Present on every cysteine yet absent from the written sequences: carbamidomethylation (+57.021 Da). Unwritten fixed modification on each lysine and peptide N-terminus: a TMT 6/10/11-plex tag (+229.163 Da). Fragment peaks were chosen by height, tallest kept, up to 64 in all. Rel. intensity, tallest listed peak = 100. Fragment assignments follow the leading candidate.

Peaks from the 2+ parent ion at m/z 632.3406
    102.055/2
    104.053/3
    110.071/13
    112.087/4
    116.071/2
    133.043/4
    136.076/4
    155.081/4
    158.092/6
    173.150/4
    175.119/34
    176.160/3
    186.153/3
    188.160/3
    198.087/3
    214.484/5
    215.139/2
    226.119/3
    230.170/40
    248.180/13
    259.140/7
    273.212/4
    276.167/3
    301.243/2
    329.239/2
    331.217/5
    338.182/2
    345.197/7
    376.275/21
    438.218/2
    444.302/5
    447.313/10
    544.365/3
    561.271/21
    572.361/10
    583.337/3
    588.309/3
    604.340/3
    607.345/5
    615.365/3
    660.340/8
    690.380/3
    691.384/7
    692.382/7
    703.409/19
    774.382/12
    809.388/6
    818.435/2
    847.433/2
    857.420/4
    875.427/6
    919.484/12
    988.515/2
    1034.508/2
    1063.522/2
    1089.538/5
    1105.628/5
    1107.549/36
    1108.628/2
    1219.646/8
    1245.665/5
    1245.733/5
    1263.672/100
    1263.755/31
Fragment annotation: {"175.12": "y1 +R", "276.17": "y2 +T", "604.34": "y5 +NTL", "703.41": "y6 +V", "818.44": "y7 +D", "919.48": "y8 +T", "345.20": "b1 +D", "561.27": "b3 +TD", "660.34": "b4 +V", "774.38": "b5 +N", "875.43": "b6 +T", "988.52": "b7 +L", "158.09": "y1-NH3", "259.14": "y2-NH3", "857.42": "b6-H2O", "847.43": "a6", "1263.67": "precursor", "112.09": "imm(R-NH3)", "230.17": "whole tag"}
Top candidate: DTDVNTLTR (firm)
Modified residues: only the fixed ones; Monoisotopic mass: 1262.6669 Da; Precursor error: -0.2 ppm; Matched intensity: 51%; Bonds covered: 8 of 8; Source protein: Fructose-1,6-bisphosphatase 1 (FBP1, P09467); Organism: Homo sapiens; Peptide ends: one end was not made by the enzyme

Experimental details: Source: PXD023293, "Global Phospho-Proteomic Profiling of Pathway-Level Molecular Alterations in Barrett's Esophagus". Taxon: Homo sapiens. Sample conditions: material: esophageal biopsy; multiplexed: Barrett's esophagus, paired adjacent normal and non-Barrett's control biopsies. Digestion protease: trypsin. Acquisition was done on Q Exactive HF-X. Charge deconvolution was applied to those fragments whose charge was readable.